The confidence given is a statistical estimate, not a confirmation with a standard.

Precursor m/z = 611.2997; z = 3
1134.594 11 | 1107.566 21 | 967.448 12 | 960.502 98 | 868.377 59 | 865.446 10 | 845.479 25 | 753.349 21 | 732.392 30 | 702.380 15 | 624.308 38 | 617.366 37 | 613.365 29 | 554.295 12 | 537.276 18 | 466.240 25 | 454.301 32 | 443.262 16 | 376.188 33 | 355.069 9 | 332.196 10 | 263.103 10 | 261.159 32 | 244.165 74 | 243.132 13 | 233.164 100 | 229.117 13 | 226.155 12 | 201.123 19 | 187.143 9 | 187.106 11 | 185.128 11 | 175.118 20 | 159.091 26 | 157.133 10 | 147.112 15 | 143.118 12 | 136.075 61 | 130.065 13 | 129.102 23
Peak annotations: {"136.075": "Y immonium", "157.133": "a2", "175.118": "y1", "185.128": "b2", "332.196": "b3", "466.240": "y3", "537.276": "y4", "624.308": "y5", "702.380": "b6", "753.349": "y6", "865.446": "b7", "868.377": "y7", "967.448": "y8"}
Proposed peptide: LAFLEQYVDESAYQR
Certainty: very strong, 99%
Modified residues: none; Calculated mass: 1830.8788 Da; Error: -0.8 ppm; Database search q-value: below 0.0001; Taxon: Nasonia vitripennis

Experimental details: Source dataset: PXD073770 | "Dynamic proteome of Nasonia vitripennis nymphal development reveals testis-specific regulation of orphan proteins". Sample origin: Nasonia vitripennis. The peptides come from proteins digested with trypsin. Mass spectrometer used: Q Exactive HF.